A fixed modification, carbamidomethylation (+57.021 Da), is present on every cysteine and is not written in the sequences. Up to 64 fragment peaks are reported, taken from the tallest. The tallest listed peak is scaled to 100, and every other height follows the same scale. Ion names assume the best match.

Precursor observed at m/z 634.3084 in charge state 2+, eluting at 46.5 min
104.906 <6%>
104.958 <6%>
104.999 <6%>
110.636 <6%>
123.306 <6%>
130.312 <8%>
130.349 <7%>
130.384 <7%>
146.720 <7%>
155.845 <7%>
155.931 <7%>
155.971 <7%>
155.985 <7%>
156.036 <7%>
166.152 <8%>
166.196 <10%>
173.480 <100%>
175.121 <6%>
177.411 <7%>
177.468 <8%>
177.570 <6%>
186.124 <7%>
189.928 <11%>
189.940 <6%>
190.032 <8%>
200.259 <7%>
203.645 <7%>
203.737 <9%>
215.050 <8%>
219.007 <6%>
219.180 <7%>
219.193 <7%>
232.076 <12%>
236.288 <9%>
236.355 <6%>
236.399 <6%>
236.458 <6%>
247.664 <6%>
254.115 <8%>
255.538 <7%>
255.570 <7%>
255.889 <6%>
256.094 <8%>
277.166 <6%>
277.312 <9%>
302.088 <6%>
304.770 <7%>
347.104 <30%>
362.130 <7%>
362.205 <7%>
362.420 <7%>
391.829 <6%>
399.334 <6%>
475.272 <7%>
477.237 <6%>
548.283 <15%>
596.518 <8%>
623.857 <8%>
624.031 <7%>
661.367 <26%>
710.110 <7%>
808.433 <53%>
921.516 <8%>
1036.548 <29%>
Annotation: 175.121 y1, 232.076 b2, 347.104 b3, 548.283 y5, 661.367 y6, 808.433 y7, 921.516 y8, 1036.548 y9
Top hit: ACDIFINTTGR - 99%
Calculated monoisotopic mass: 1266.6027 Da
Mass error: -0.3 ppm
Bond coverage: 6 of 10
Protein match: S-adenosylmethionine synthase (metK, Q729A3)
Organism: Nitratidesulfovibrio vulgaris
Measured neutral mass: 1266.602 Da

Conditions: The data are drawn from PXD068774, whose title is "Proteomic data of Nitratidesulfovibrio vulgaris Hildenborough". Species of origin: Nitratidesulfovibrio vulgaris str. Hildenborough. The sample: strain: Hildenborough DSM 644; material: whole cell pellet; treatment: no sulfamethoxazole; dose: 0 µM; medium: hydrogen, acetate, sulfate; time: day 31, late stationary phase; extract: tryptic digest of crude extract. Digestion protease: trypsin. For these measurements the instrument was Orbitrap Fusion and fragmentation was done by HCD.